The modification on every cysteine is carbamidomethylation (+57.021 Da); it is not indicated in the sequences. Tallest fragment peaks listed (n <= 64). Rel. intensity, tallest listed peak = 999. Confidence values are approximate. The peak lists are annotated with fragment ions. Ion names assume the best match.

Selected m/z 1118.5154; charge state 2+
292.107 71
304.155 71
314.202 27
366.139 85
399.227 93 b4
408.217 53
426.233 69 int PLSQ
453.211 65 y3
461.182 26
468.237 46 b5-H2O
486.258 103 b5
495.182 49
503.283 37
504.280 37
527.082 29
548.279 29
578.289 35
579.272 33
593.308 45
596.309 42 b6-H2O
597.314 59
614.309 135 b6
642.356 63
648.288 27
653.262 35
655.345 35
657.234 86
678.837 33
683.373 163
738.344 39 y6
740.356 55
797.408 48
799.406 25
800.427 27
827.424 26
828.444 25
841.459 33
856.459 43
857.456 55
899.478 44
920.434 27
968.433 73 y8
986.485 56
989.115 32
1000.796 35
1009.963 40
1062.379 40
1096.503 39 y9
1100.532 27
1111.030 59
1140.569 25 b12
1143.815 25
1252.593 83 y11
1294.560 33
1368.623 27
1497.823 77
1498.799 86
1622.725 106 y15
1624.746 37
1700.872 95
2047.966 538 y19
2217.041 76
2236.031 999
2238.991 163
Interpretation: STPLSQPSAN[+0.9840]GVQTEGLDYDR (75%)

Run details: Sample origin: Homo sapiens. Enzyme used for proteolysis: trypsin. These spectra were measured on timsTOF Pro. Fragment m/z values are singly charged equivalents where a charge could be assigned, and as recorded otherwise.